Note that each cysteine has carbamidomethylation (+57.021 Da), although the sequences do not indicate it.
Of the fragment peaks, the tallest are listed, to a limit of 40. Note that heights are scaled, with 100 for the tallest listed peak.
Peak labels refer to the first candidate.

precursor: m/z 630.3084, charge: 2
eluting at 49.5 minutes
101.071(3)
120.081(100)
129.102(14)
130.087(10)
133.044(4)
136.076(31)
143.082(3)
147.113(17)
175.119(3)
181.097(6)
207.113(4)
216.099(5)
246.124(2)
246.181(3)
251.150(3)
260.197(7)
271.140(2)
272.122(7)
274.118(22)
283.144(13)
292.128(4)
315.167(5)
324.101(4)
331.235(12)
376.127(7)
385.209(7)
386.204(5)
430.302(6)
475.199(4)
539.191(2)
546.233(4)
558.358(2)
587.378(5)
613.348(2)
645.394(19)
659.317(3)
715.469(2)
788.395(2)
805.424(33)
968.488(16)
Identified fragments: 147.113 is y1+; 260.197 is y2+; 331.235 is y3+; 430.302 is y4+; 558.358 is y5+; 645.394 is y6+; 805.424 is y7+; 968.488 is y8+; 292.128 is b3+; 129.102 is y1-H2O+; 130.087 is y1-NH3+; 788.395 is y7-NH3+; 274.118 is b3-H2O+; 216.099 is int SQ; 315.167 is int SQV; 324.101 is int YC; 376.127 is int CSQ; 386.204 is int SQVA; 475.199 is int CSQV; 539.191 is int YCSQ; 101.071 is Imm-Q; 120.081 is Imm-F; 133.044 is Imm-C(cam); 136.076 is Imm-Y
Putative peptide: GSFYCSQVALK
Conf.: confident
Calculated mass: 1258.6016 Da | Explained intensity: 83% | Cleavages seen: 8 of 10 | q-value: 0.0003 | Stretches of unproven order: G1-F3

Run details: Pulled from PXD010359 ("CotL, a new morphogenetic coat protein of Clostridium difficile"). The sample analysed here came from Clostridioides difficile 630. Spore protein pellets in 8 M urea/100 mM NH4HCO3, sonicated, reduced (TCEP), alkylated (iodoacetamide), digested with Lys-C then trypsin, C18 desalted; nLC-1000 coupled to Q Exactive HF, DDA. The sample: strain: 630; material: spores; extract: total spore proteins, urea 8 M. Proteins were proteolysed with trypsin. The fragmentation method was HCD, and the measurements were made on Q Exactive HF.